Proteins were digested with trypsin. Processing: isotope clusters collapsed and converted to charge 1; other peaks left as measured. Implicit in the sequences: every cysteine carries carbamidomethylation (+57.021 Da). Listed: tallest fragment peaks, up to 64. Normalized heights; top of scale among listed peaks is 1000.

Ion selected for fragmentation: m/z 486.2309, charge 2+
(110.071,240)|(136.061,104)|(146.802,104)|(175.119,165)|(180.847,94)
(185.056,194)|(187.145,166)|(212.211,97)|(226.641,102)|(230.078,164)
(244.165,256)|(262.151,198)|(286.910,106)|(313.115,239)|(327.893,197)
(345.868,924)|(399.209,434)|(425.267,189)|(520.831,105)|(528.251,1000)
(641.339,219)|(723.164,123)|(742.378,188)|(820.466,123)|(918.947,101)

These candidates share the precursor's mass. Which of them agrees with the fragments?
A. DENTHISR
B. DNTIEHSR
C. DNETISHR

B fits best. Count the b and y ions that match: 2 for A, 7 for B and 4 for C.

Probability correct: 0.99
Fragment ions:
- 110.071: immonium H
- 175.119: y1
- 230.078: b2
- 262.151: y2
- 313.115: b3-H2O
- 399.209: y3
- 528.251: y4
- 641.339: y5
- 742.378: y6